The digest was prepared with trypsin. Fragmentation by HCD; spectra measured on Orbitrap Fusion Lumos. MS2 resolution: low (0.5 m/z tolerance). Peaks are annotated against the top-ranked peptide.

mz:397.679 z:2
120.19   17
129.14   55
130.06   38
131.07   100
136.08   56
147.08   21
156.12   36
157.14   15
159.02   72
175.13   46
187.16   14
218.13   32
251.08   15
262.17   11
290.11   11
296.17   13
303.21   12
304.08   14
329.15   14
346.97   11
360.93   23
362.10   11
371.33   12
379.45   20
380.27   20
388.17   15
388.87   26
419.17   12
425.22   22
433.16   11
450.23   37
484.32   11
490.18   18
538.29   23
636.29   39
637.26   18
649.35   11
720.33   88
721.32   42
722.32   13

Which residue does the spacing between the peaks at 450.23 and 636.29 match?
gap=186.06; residue=tryptophan (W); residue mass=186.08

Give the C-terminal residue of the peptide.
Lysine, written K.

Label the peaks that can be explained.
129.14 y1-H2O; 131.07 a2; 147.08 y1; 218.13 y2; 329.15 y3-H2O; 388.87 parent-H2O++; 433.16 y4-NH3; 450.23 y4; 636.29 y5; 637.26 y5 isotope

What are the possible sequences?
SAWCEAK (confidence 0.99)